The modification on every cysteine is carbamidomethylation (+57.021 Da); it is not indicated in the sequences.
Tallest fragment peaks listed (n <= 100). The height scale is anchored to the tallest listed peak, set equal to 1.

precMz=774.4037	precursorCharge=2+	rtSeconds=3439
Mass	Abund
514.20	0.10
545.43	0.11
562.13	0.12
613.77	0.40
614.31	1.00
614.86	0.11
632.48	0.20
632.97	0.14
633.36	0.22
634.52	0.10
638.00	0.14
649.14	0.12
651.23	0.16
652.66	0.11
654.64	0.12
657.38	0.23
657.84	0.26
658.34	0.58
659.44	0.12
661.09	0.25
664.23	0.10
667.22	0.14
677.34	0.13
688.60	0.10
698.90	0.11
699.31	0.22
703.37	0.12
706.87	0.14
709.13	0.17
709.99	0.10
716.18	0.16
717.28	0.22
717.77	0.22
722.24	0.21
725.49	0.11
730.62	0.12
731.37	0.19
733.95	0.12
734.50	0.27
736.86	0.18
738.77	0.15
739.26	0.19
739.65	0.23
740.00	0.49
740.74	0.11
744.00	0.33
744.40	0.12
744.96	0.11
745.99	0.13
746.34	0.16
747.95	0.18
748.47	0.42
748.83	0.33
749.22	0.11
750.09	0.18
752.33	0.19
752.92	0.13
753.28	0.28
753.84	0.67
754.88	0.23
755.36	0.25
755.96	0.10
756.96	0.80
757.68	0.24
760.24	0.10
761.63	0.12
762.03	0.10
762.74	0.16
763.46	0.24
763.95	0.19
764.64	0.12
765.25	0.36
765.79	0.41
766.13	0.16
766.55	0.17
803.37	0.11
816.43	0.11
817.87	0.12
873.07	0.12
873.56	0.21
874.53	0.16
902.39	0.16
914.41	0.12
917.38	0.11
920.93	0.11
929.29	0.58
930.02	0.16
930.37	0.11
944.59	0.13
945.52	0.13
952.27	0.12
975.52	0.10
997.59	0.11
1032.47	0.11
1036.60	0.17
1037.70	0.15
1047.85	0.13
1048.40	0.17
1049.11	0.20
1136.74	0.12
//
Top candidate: FSSPGQAAAVSALWR (confidence 98%)
Calculated mass: 1546.7892 Da | Precursor error: +2.3 ppm | Intensity explained: 9% | Bond coverage: 7 of 14 | Precursor neutral mass: 1546.793 Da
Assignments:
  545.43 y4
  613.77 y12^2
  632.48 y5
  731.37 y6
  746.34 b8
  765.79 precursor-H2O^2
  873.56 y8
  944.59 y9

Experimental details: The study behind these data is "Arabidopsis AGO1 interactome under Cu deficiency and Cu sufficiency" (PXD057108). The sample material stems from Arabidopsis thaliana. Experimental condition: strain: Col-0; material: seedlings; time: 12 days growth; extract: Strep-Tactin affinity purification of TST-AGO1 complexes. Digest: trypsin. The measurements used Orbitrap Fusion as the mass spectrometer and CID for fragmentation. Fragment m/z values are accurate only to about 0.5.